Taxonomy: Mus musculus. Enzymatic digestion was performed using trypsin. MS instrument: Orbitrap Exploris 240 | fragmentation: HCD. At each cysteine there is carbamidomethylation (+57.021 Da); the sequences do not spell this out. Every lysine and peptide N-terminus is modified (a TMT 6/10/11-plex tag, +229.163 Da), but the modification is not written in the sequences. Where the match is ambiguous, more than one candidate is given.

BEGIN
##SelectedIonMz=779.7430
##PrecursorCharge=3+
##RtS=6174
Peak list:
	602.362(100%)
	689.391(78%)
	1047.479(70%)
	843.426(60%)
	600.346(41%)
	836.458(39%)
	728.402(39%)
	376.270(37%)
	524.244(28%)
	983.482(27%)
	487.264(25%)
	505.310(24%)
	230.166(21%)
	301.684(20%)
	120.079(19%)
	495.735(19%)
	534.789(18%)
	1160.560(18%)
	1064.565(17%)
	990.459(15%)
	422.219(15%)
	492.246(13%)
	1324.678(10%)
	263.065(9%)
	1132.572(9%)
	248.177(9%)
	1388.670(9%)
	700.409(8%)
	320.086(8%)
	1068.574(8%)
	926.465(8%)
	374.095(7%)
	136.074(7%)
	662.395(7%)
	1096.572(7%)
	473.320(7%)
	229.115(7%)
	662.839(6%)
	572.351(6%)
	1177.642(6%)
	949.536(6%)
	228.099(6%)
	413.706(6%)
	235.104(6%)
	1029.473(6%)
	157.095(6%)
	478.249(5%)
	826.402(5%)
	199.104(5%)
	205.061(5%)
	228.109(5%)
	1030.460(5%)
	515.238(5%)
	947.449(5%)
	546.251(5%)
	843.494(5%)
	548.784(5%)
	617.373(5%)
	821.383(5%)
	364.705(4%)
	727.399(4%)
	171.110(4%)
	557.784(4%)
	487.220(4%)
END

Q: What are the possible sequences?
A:
- EQLQDM[Oxidation]GLIDLFSPEK [firm, 99%]

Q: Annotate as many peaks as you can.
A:
y1 376.270
y2 505.310
y3 602.362
y3++ 301.684
y4 689.391
y5 836.458
y6 949.536
y7 1064.565
y8 1177.642
b2 487.264
b3 600.346
b4 728.402
b5 843.426
b6 990.459
b7 1047.479
b8 1160.560
b10 1388.670
b5-NH3 826.402
b6-CH4SO 926.465
b7-CH4SO 983.482
b7-H2O 1029.473
b7-NH3 1030.460
b8-CH4SO 1096.572
b10-CH4SO 1324.678
a3 572.351
a4 700.409
a8 1132.572
int(GL) 171.110
int(M[Oxidation]G) 205.061
int(ID) 229.115
int(FS) 235.104
int(DM[Oxidation]) 263.065
int(DM[Oxidation]G) 320.086
immonium F 120.079
tag ion 230.166